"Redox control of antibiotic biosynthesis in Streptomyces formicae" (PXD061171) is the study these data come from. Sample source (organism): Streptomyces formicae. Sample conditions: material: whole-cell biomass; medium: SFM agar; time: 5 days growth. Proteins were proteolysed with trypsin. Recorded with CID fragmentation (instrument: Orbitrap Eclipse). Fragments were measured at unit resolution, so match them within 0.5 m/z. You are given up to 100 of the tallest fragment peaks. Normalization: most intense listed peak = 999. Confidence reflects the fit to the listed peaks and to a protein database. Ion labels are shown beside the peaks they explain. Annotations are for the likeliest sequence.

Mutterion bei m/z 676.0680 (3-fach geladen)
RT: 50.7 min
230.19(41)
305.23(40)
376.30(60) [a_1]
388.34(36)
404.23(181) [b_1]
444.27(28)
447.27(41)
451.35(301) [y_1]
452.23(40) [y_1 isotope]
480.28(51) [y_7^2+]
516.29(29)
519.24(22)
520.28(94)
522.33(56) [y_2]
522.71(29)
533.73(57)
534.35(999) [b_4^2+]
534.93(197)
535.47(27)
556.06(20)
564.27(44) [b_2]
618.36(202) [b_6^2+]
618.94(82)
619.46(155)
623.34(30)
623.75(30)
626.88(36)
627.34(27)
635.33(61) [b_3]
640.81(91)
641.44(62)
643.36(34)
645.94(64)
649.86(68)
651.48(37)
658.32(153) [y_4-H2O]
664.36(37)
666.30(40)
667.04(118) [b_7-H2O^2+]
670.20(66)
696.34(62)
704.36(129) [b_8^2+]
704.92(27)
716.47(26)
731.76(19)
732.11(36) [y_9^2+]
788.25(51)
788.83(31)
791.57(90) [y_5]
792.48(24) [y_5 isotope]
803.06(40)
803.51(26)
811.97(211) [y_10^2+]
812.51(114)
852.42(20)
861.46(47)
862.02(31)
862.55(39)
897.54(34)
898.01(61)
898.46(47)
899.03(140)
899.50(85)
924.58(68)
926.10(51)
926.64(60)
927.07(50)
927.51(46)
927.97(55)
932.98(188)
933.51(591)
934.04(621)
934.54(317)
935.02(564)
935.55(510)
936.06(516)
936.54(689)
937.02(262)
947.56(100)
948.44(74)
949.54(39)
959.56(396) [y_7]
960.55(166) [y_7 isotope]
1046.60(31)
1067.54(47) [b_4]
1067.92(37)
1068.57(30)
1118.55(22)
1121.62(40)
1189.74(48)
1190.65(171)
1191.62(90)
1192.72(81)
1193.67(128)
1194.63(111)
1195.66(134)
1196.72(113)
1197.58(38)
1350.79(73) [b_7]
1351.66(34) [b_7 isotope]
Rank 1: (tmtpro)-VC(cam)AK(tmtpro)PADGPAK(tmtpro), probability 0.99
Monoisotopic mass: 2025.1863 Da | Precursor error: -2.0 ppm | Matched intensity: 30% | Observed mass: 2025.182 Da